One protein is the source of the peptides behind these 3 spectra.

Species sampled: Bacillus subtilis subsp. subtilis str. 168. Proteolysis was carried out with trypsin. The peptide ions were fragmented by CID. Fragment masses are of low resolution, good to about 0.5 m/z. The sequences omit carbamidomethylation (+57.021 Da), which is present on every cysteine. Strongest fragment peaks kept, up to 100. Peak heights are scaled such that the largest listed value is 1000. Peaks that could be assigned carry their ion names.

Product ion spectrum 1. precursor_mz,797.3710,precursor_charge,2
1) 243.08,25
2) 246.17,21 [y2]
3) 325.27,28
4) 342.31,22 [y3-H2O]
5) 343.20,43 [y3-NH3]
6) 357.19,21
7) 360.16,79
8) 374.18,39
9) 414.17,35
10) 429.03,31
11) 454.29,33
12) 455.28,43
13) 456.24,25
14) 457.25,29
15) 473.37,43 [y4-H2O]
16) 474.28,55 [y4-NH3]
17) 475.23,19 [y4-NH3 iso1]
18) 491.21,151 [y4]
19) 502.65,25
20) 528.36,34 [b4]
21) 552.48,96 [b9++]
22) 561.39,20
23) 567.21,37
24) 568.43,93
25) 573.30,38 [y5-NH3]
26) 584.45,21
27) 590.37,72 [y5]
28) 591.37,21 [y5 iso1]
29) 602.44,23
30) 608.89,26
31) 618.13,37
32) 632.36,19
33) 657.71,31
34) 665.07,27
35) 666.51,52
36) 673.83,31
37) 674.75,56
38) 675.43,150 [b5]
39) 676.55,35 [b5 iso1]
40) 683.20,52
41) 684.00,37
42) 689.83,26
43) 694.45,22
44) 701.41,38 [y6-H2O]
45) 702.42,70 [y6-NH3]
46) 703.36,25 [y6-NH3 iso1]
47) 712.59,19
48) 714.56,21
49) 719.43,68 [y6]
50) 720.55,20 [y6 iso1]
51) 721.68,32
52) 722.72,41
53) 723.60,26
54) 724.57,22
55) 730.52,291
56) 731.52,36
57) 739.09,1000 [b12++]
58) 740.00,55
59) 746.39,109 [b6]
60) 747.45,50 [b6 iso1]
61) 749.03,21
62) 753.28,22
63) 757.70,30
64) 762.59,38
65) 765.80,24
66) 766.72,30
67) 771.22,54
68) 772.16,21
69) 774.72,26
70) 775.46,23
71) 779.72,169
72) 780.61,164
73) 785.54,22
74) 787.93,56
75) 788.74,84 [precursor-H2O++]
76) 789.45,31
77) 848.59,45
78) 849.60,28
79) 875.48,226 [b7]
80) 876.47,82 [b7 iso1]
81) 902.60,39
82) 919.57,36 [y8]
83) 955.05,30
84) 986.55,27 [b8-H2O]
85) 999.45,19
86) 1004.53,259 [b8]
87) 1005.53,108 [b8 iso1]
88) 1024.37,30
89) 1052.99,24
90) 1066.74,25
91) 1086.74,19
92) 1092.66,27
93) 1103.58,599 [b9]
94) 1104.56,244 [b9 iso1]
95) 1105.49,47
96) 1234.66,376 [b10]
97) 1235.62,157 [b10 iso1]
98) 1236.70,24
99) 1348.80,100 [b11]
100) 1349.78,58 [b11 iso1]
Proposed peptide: RQENFAEEVMNQV
How sure: very high

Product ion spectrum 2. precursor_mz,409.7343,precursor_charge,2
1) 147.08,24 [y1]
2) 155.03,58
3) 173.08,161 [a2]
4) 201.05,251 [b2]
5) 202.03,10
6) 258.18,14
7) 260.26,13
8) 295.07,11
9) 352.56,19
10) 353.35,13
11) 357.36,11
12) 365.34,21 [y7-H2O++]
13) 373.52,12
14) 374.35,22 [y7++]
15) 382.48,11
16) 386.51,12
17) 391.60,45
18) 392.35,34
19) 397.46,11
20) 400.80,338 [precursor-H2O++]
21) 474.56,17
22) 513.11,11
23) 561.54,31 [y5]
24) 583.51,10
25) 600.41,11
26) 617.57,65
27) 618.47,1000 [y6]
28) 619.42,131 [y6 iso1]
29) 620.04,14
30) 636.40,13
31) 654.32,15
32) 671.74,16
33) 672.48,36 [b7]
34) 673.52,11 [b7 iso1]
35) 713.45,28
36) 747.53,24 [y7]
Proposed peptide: AEGSTLIK
How sure: very high

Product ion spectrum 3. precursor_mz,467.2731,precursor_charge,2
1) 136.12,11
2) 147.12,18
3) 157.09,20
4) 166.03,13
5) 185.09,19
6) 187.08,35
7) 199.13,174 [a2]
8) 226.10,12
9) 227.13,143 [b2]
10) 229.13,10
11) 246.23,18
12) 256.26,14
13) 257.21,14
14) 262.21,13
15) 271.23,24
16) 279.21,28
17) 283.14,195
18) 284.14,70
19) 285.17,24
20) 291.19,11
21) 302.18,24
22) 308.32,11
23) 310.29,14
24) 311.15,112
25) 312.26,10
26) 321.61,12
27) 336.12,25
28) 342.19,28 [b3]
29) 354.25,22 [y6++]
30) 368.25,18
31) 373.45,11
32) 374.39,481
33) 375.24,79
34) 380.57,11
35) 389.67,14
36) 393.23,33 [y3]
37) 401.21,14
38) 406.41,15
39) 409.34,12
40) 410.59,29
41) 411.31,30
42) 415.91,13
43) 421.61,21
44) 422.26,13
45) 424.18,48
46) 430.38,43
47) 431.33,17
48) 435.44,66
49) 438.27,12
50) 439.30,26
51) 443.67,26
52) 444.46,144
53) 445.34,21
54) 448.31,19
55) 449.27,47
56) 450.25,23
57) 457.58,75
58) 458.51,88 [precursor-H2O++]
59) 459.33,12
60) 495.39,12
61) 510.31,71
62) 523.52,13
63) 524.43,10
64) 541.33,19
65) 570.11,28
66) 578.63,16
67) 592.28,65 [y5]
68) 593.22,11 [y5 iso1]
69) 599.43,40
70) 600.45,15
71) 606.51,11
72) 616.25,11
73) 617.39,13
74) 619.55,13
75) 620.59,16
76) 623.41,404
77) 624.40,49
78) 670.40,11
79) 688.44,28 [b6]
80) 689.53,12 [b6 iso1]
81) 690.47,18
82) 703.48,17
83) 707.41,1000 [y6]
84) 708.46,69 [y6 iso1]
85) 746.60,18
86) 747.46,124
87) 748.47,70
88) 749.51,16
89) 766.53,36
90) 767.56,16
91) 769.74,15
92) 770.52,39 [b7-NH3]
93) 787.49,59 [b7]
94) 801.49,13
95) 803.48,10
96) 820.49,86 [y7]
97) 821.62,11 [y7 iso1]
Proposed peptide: LLDQAFVK
How sure: very high

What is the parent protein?
Elongation factor Ts (tsf, P80700).

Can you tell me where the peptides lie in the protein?
AEGSTLIK (57-64), LLDQAFVK (240-247), RQENFAEEVMNQV (279-291).

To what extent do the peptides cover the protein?
They cover 29 of 293 residues (10%).